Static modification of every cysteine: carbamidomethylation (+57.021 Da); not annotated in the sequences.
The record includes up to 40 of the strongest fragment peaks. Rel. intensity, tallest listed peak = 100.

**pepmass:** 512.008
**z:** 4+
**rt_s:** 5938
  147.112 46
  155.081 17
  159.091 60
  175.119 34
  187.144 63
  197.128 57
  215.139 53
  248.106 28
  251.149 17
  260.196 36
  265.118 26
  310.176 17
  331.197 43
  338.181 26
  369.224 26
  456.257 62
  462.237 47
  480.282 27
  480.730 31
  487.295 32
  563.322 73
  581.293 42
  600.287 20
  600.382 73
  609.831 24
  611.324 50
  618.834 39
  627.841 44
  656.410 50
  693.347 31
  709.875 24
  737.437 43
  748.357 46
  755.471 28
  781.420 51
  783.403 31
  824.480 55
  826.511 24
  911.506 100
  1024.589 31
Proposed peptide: GPASEWYETLSSHLRPSK
Conf.: 0.99
Next best: n/a
Mods: none; Elemental formula: C91H137N25O29; Calculated monoisotopic mass: 2044.0014 Da; Bonds covered: 11 of 17
Matched peaks: 147.112 is y1, 155.081 is b2, 159.091 is imm W, 187.144 is internal-TL-CO, 197.128 is internal-TL-H2O, 215.139 is internal-TL, 251.149 is internal-HL, 331.197 is y3, 338.181 is internal-SHL, 369.224 is y6++, 456.257 is y8++, 487.295 is y4, 563.322 is y10++, 600.382 is y5, 618.834 is y11-H2O++, 627.841 is y11++, 737.437 is y6, 824.480 is y7, 911.506 is y8, 1024.589 is y9

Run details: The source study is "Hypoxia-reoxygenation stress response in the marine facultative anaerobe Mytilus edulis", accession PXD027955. Organism(s): Mytilus edulis. Enzyme: trypsin. The peptides were measured on Q Exactive.